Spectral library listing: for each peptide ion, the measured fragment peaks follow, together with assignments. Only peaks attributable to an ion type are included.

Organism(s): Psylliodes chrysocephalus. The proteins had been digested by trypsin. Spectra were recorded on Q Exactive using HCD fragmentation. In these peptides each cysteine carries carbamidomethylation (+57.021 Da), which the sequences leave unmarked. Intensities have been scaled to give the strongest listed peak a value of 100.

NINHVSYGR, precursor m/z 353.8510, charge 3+
86.097 100 imm L/I
87.056 21 a1
110.072 34 imm H
136.076 30 imm Y
175.119 15 y1
198.105 5 y3^2
200.139 38 a2
215.113 5 y2-NH3
232.141 35 y2
252.109 36 int NH
351.176 5 y6-NH3^2
359.685 27 y6^2
395.204 46 y3
408.194 21 y7-NH3^2
416.706 46 y7^2
434.208 5 b8-H2O^2
482.236 61 y4
581.302 28 y5
ID confidence: confident, 99%